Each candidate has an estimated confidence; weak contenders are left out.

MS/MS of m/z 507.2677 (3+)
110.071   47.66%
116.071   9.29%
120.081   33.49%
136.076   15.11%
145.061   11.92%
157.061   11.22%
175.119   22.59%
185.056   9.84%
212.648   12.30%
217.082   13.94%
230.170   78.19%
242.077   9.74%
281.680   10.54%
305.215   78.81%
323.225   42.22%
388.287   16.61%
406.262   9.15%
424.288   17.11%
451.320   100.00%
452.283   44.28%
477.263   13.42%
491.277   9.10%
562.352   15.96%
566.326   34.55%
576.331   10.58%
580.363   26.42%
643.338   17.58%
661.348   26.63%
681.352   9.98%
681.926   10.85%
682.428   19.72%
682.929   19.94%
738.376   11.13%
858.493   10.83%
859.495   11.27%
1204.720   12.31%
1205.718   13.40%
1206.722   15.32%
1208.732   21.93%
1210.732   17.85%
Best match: (+304.21)-FNDGSDEK(+304.21)
Probability correct: 99%
Modifications: a TMTpro tag on the N-terminus and a TMTpro tag on K8
Elemental formula: C53[13C]14H104N12[15N]4O23
Monoisotopic mass: 1518.7811 Da
Precursor error: +0.1 ppm
Matched intensity: 41%
Bonds covered: 6 of 7
Species: Homo sapiens
Assignments:
110.071   47.66% (?)
116.071   9.29% (?)
120.081   33.49% (immonium F)
136.076   15.11% (?)
145.061   11.92% (?)
157.061   11.22% (?)
175.119   22.59% (?)
185.056   9.84% (?)
212.648   12.30% (?)
217.082   13.94% (?)
230.170   78.19% (?)
242.077   9.74% (?)
281.680   10.54% (y2-H2O++)
305.215   78.81% (whole tag)
323.225   42.22% (?)
388.287   16.61% (?)
406.262   9.15% (?)
424.288   17.11% (a1)
451.320   100.00% (y1)
452.283   44.28% (b1)
477.263   13.42% (?)
491.277   9.10% (?)
562.352   15.96% (y2-H2O)
566.326   34.55% (b2)
576.331   10.58% (?)
580.363   26.42% (y2)
643.338   17.58% (?)
661.348   26.63% (?)
681.352   9.98% (b3)
681.926   10.85% (?)
682.428   19.72% (?)
682.929   19.94% (?)
738.376   11.13% (b4)
858.493   10.83% (?)
859.495   11.27% (?)
1204.720   12.31% (?)
1205.718   13.40% (?)
1206.722   15.32% (?)
1208.732   21.93% (?)
1210.732   17.85% (?)

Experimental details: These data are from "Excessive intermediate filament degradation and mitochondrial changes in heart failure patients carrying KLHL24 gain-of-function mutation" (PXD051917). Sampled organism(s): Homo sapiens. Protease for the digest: trypsin. Spectra were acquired by HCD fragmentation; the instrument was Orbitrap Exploris 480.